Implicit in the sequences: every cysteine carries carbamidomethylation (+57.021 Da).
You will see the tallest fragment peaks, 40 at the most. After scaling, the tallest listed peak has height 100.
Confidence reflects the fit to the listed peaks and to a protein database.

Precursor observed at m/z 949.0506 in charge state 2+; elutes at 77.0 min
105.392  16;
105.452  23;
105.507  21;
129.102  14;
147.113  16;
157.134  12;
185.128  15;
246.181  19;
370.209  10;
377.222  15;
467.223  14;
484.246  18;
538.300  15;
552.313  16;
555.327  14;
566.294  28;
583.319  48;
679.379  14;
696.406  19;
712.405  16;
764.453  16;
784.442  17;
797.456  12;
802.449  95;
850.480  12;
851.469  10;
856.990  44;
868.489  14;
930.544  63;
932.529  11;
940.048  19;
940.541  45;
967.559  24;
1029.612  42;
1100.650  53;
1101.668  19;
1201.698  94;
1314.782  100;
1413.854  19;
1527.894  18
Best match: AIGQNVLTAVKPSQLMVK
Confidence: low, 50%
Alternatives: ALGQNVLTAVKPSQLMVK (low, 50%)
The I/L forms fit the peaks equally well.
Measured neutral mass: 1896.087 Da
Peak assignments, taking the likeliest candidate: y1-H2O = 129.102, y1 = 147.113, a2 = 157.134, b2 = 185.128, y2 = 246.181, b4 = 370.209, y3 = 377.222, b5-NH3 = 467.223, b5 = 484.246, a6 = 555.327, b6-NH3 = 566.294, b6 = 583.319, b7-NH3 = 679.379, b7 = 696.406, y14²⁺ = 764.453, y7-H2O = 784.442, b8 = 797.456, y7 = 802.449, b9-H2O = 850.480, b9-NH3 = 851.469, y16²⁺ = 856.990, b9 = 868.489, y8 = 930.544, parent-H2O²⁺ = 940.048, parent-NH3²⁺ = 940.541, b10 = 967.559, y9 = 1029.612, y10 = 1100.650, y11 = 1201.698, y12 = 1314.782, y13 = 1413.854, y14 = 1527.894

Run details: Enzymatic digestion was performed using trypsin. Tandem mass spectra were obtained on Orbitrap Exploris 480 by means of HCD fragmentation.